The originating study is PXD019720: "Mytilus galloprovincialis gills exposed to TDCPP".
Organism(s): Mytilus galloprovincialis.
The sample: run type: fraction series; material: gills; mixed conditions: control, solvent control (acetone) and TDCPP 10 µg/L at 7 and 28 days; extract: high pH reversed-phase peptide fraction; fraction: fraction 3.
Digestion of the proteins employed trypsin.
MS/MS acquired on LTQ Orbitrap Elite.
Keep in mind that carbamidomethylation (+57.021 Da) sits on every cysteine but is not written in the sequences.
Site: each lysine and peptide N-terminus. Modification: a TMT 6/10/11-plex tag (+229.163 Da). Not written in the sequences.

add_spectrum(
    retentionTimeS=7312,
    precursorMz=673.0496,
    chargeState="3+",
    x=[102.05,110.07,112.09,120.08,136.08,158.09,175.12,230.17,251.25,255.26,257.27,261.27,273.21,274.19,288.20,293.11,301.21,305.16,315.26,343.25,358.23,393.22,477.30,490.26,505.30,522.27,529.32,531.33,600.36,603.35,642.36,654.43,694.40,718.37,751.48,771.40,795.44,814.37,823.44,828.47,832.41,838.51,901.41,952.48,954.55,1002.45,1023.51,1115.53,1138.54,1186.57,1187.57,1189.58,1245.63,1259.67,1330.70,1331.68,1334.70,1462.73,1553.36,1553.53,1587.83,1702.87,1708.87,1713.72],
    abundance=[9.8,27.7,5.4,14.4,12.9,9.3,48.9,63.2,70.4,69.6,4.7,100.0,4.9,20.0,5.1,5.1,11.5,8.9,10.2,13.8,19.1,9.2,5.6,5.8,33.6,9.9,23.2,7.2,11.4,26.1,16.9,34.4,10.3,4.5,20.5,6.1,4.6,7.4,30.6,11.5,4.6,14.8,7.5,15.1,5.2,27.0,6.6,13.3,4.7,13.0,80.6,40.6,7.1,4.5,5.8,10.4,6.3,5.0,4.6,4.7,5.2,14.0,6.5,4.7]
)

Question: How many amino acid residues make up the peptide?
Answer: Its length is 14 residues.

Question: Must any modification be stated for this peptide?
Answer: Modifications to report: none.

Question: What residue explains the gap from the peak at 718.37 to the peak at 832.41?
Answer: The spacing of 114.04 matches asparagine (N), whose residue mass is 114.04.

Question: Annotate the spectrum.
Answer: y1+ = 175.12, y2+ = 274.19, y4+ = 490.26, y5+ = 603.35, y6+ = 718.37, y7+ = 832.41, b1+ = 301.21, b3+ = 529.32, b4+ = 600.36, b6+ = 828.47, y1-NH3+ = 158.09, a1+ = 273.21, imm. E = 102.05, imm. R-NH3 = 112.09, tag ion = 230.17

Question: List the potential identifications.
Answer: ALDALDKNDISEVR
Assignment confidence: 99%
Likely co-fragmented peptide: ITSYEEAFR/2 at m/z 672.85, with y3+ = 393.22, y4+ = 522.27, b3+ = 531.33, b4+ = 694.40, y6+ = 814.37, b5+ = 823.44, y7+ = 901.41, b6+ = 952.48, y8+ = 1002.45, b7+ = 1023.51